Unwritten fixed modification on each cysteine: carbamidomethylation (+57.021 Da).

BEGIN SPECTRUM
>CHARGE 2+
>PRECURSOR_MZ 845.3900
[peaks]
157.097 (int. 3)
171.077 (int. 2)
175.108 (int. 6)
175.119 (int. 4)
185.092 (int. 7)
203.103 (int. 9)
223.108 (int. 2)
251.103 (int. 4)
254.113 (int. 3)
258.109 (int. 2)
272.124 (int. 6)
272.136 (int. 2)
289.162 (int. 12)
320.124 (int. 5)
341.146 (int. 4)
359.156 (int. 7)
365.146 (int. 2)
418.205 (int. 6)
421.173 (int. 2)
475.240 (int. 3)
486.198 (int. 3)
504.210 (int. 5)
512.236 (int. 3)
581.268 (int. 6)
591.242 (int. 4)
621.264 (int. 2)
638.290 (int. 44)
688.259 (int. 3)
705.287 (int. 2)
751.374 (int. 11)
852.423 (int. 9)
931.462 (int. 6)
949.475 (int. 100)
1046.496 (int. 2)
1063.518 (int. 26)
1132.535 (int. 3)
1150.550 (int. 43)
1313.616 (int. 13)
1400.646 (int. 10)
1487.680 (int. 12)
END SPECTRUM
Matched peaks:
175.119,y1
289.162,y2
418.205,y3
581.268,y4
638.290,y5
751.374,y6
852.423,y7
949.475,y8
475.240,y8²⁺
1063.518,y9
1150.550,y10
1313.616,y11
1400.646,y12
1487.680,y13
203.103,b2
272.136,y2-NH3
621.264,y5-NH3
931.462,y8-H2O
1046.496,y9-NH3
1132.535,y10-H2O
185.092,b2-H2O
272.124,b3-H2O
359.156,b4-H2O
175.108,a2
223.108,internal SY-CO
251.103,internal SY
365.146,internal YSN
Top candidate: TTSSYSNPTIGYENR, confident, 99%
Monoisotopic mass: 1688.7642 Da
Bond coverage: 13 of 14
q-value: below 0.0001
Protein: Galectin-3-binding protein (Lgals3bp, Q07797)
Taxon: Mus musculus
Precursor neutral mass: 1688.765 Da
Stretches of unproven order: none

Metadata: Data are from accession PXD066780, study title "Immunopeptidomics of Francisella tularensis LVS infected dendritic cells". Enzyme: none (no digestion step). MS/MS acquired on Q Exactive.